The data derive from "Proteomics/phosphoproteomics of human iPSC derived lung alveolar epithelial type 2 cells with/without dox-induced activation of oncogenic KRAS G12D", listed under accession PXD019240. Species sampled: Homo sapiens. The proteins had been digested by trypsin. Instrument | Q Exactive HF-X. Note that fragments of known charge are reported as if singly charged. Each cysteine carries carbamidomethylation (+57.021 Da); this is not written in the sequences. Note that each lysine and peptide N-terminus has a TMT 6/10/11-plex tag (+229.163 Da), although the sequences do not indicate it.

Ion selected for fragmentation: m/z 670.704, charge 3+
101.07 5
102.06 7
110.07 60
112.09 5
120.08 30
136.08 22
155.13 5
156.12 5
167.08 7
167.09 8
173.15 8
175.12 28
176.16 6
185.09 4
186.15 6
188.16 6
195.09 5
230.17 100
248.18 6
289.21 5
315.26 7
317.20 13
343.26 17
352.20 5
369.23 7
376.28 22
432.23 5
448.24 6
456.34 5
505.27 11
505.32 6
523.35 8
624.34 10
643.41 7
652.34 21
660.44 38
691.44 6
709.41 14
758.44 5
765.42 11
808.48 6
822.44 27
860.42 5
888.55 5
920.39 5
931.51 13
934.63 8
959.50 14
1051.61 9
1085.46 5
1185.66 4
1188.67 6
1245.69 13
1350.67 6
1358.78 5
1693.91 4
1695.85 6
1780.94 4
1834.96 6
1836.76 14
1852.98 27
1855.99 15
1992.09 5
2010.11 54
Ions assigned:
175.12: y1
660.44: y3
888.55: y5
1051.61: y6
1188.67: y7
1245.69: y8
1358.78: y9
1693.91: y12
317.20: b1
448.24: b2
505.27: b3
652.34: b4
765.42: b5
822.44: b6
959.50: b7
1350.67: b10
643.41: y3-NH3
758.44: y4-NH3
289.21: a1
624.34: a4
931.51: a7
2010.11: parent
167.09: internal-GH-CO
195.09: internal-GH
101.07: Imm-Q
110.07: Imm-H
112.09: Imm-R-NH3
120.08: Imm-F
136.08: Imm-Y
230.17: tag ion
ID: SMGFIGHYLDQKR
Probability correct: 99%
Also possible: -
Formula: C85[13C]8H146N22[15N]2O23S; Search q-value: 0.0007; Source protein: ATP-citrate synthase (ACLY, P53396); Position in protein: 1066-1078; Protein's organism: Homo sapiens; Neutral mass: 2009.090 Da